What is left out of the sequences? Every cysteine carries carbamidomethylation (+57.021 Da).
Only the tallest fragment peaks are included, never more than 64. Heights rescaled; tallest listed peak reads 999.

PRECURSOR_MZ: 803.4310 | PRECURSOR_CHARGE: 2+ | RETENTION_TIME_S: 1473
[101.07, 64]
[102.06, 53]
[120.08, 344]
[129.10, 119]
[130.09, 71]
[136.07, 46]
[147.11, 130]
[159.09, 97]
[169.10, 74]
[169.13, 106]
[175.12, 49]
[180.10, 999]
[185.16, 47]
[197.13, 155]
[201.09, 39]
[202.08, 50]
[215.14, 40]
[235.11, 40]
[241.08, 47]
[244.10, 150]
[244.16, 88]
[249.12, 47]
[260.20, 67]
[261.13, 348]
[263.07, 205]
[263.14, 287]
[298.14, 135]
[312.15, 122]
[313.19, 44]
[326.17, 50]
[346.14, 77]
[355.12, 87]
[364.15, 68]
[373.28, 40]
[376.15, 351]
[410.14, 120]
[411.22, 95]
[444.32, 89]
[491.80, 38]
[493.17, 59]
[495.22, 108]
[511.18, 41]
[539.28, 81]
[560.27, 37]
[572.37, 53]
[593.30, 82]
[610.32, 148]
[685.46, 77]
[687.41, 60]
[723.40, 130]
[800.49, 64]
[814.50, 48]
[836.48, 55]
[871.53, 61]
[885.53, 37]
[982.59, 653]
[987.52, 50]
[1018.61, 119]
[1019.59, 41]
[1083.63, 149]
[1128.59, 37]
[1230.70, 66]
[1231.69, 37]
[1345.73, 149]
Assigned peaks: y1 (147.11) | y2 (260.20) | y3 (373.28) | y4 (444.32) | y5 (572.37) | y6 (685.46) | y7 (814.50) | y9 (982.59) | y9++ (491.80) | y10 (1083.63) | y11 (1230.70) | y12 (1345.73) | b2 (261.13) | b3 (376.15) | y1-H2O (129.10) | y1-NH3 (130.09) | b2-CH4SO (197.13) | b3-CH4SO (312.15) | b5-CH4SO (560.27) | int. PAE (298.14) | int. LQA (313.19) | int. DFT-H2O (346.14) | int. DFT (364.15) | int. M[Oxidation]DF (410.14) | int. PAEL (411.22) | int. M[Oxidation]DFT (511.18) | int. PAELQ (539.28) | int. PAELQA (610.32) | immonium Q (101.07) | immonium E (102.06) | immonium F (120.08)
Sequence: LM[Oxidation]DFTPAELQALLK
Confidence: 0.99
Modifications: oxidation on M2; Chemical formula: C73H120N16O22S; Monoisotopic mass: 1604.8484 Da; Precursor error: -0.6 ppm; Intensity explained: 54%; Cleavages seen: 11 of 13; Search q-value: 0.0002; Observed mass: 1604.847 Da

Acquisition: Digestion protease: trypsin. For these measurements the instrument was Q Exactive HF and fragmentation was done by HCD.